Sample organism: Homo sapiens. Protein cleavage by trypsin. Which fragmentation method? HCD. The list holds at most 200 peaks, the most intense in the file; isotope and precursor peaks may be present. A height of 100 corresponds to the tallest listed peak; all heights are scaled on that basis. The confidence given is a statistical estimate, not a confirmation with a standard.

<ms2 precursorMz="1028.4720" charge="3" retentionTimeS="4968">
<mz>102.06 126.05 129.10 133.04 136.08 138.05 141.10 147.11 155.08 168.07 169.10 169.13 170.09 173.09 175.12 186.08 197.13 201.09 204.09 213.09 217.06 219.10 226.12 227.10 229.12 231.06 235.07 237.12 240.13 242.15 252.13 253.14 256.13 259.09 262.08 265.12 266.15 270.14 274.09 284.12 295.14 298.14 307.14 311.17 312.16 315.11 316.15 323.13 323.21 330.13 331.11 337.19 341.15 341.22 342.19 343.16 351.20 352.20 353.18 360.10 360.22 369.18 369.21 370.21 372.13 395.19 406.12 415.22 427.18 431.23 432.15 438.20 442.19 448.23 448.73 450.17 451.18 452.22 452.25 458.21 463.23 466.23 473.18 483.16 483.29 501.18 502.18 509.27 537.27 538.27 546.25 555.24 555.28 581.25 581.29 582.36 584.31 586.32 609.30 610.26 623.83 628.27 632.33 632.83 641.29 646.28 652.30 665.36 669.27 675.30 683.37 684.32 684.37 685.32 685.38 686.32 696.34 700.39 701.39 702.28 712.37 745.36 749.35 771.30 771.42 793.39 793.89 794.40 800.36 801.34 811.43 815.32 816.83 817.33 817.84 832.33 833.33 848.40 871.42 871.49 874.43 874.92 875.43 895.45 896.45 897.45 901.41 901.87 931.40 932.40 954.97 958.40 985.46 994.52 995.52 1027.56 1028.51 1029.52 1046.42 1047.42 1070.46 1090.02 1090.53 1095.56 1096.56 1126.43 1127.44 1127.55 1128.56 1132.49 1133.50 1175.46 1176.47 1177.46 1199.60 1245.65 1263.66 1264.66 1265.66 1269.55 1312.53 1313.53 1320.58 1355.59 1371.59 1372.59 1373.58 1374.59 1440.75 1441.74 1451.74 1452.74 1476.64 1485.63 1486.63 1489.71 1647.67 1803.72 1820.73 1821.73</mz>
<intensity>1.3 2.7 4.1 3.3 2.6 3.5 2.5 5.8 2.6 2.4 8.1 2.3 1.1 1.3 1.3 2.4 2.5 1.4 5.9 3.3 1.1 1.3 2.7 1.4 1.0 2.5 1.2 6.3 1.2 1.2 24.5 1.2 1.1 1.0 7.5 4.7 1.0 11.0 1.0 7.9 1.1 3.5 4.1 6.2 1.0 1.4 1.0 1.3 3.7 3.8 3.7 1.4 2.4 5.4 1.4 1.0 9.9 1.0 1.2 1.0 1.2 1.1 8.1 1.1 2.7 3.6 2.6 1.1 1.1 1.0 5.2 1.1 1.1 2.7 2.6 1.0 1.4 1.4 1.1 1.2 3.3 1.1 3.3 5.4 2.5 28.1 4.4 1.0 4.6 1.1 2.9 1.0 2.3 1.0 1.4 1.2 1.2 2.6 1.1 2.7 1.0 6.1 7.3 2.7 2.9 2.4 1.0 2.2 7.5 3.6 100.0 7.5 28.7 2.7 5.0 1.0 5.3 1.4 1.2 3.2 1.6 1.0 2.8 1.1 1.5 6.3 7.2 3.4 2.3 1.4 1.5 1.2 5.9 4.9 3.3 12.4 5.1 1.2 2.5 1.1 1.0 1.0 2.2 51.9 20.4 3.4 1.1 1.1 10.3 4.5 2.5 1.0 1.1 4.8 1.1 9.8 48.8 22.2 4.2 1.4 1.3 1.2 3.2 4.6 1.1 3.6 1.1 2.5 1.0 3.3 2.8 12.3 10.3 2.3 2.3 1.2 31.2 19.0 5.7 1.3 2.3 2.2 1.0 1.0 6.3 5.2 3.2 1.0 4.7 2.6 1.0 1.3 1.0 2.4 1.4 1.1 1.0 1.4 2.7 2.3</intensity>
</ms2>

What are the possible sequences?
1) C[Carbamidomethyl]GPGEPAYVDEPVNM[Oxidation]STPATVPDPPENVK, near certain

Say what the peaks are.
102.06	immonium E
129.10	y1-18
133.04	a1
136.08	immonium Y
141.10	int. PA-28
147.11	y1
155.08	int. GP
169.10	int. PA
169.13	int. PV-28
173.09	int. AT
197.13	int. PV
213.09	int. PD
217.06	int. M[Oxidation]S-18
227.10	int. EP
235.07	int. M[Oxidation]S
252.13	int. TPA-18
253.14	int. TPA-18+i
262.08	int. NM[Oxidation]
270.14	int. TPA
284.12	int. PGE
298.14	int. EPA
311.17	int. PVN
312.16	int. VPD
315.11	b3
323.13	int. PEN-18
341.15	int. PEN
342.19	y6^2
343.16	int. ENV
360.22	y3
369.21	int. PATV
372.13	b4
431.23	int. PAYV
438.20	int. PPEN
448.23	y8^2
448.73	y8^2+i
450.17	int. NM[Oxidation]ST
452.22	int. PGEPA
458.21	int. PVNM[Oxidation]
473.18	a5
483.16	b5-18
501.18	b5
502.18	b5+i
537.27	int. PPENV
538.27	int. PPENV+i
546.25	int. PAYVD
581.29	int. PATVPD
586.32	y5
632.33	y12^2
632.83	y12^2+i
646.28	int. PVNM[Oxidation]ST
665.36	y6-18
669.27	b7
675.30	int. PAYVDE
683.37	y6
684.37	y6+i
685.38	y6+2i
832.33	b8
833.33	b8+i
848.40	y16-17^2
895.45	y8
896.45	y8+i
897.45	y8+2i
931.40	b9
932.40	b9+i
954.97	y18^2
994.52	y9
995.52	y9+i
1046.42	b10
1047.42	b10+i
1095.56	y10
1096.56	y10+i
1175.46	b11
1176.47	b11+i
1177.46	b11+2i
1245.65	y12-18
1263.66	y12
1264.66	y12+i
1265.66	y12+2i
1371.59	b13
1372.59	b13+i
1373.58	b13+2i
1374.59	b13+3i
1451.74	y14
1452.74	y14+i
1485.63	b14
1486.63	b14+i
1803.72	b17-17
1820.73	b17
1821.73	b17+i

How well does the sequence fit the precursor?
The calculated m/z equals 1028.4706; accordingly, the error equals +1.4 ppm.

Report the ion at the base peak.
It is y6 at m/z 683.37: the last 6 residues (PPENVK), charge 1+.

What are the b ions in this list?
b3, b4, b5, b7, b8, b9, b10, b11, b13, b14 and b17.

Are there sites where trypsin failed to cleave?
It has none.